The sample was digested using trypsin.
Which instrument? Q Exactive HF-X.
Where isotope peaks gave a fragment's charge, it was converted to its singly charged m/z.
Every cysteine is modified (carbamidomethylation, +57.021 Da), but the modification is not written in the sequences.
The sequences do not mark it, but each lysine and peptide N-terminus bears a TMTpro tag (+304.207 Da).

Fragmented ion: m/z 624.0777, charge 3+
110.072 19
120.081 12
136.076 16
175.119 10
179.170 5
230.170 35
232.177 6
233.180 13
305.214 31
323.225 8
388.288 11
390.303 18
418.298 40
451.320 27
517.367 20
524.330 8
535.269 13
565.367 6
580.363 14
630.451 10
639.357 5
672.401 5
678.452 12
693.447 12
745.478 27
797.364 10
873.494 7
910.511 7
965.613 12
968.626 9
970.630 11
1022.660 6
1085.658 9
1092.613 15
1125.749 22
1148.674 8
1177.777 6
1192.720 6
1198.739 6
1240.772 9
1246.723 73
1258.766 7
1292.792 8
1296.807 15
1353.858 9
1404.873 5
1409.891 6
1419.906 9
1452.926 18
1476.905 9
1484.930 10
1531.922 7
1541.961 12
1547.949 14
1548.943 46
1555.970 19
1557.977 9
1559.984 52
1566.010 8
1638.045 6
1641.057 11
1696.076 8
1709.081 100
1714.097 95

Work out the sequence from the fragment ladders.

From precursor m/z 624.0777 and charge 3+, the neutral mass comes to 1869.211 Da.

In the y series, reading runs from the C-terminus and begins at water plus a proton (19.018):
y1 451.320: +432.302 = K(+304.21)
y2 580.363: +129.043 = E
y3 693.447: +113.084 = L/I
y4 1125.749: +432.302 = K(+304.21)
y5 1240.772: +115.023 = D
y6 1353.858: +113.086 = L/I
y7 1452.926: +99.068 = V
Spacing between the final y ion and MH+: 417.29 = L/I with the terminal +304.21

b series, read from the N-terminus, beginning at a proton (1.007):
b1 418.298: +417.291 = L/I with the terminal +304.21
b2 517.367: +99.069 = V
b3 630.451: +113.084 = L/I
b4 745.478: +115.027 = D
b5 1177.777: +432.299 = K(+304.21)
b7 1419.906: +242.129 = a gap, perhaps E + L/I
MH+ minus water minus the last b ion: 432.30 = K(+304.21)

With a calculated mass of 1869.212 Da, IVLDKLEK is the matched peptide. Note that the steps do not separate L from I.

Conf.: 98%
Assignments: whole tag at 305.214, a1 at 390.303, b1 at 418.298, y1 at 451.320, b2 at 517.367, y2 at 580.363, b3 at 630.451, y3 at 693.447, b4 at 745.478, y4 at 1125.749, b5 at 1177.777, y5 at 1240.772, y6 at 1353.858, b7 at 1419.906, y7 at 1452.926